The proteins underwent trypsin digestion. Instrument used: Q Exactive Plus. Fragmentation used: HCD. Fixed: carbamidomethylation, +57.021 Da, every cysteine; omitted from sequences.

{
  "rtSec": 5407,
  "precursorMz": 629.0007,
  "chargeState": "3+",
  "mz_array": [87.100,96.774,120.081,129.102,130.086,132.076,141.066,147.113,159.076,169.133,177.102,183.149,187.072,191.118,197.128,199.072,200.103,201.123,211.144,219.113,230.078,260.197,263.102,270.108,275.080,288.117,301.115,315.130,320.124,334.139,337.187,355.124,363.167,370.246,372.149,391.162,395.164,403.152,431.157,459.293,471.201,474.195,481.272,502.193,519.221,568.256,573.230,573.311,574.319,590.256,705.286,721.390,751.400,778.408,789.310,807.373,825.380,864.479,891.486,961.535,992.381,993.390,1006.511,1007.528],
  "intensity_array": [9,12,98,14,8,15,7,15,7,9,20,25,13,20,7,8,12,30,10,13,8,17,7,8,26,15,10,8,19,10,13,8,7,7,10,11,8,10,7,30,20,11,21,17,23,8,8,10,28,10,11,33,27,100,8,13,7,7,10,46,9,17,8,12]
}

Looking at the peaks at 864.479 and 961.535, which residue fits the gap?
A gap of 97.056 fits proline (P), residue mass 97.053.

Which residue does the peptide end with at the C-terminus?
Lysine (K).

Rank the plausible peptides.
NCPVPVGTVPIYQALEK
Probability correct: 0.98

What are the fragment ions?
129.10 -> y1-H2O, 130.09 -> y1-NH3, 147.11 -> y1, 275.08 -> b2, 471.20 -> b4, 481.27 -> y8++, 568.26 -> b5, 751.40 -> y6, 807.37 -> b8-H2O, 825.38 -> b8, 864.48 -> y7, 961.54 -> y8
Probable co-eluting peptide: FADNAADTADIGFDAQLK (3+, m/z 628.30): 219.11 -> b2, 260.20 -> y2, 334.14 -> b3, 459.29 -> y4, 519.22 -> b5, 574.32 -> y5, 590.26 -> b6, 705.29 -> b7, 721.39 -> y6, 778.41 -> y7, 891.49 -> y8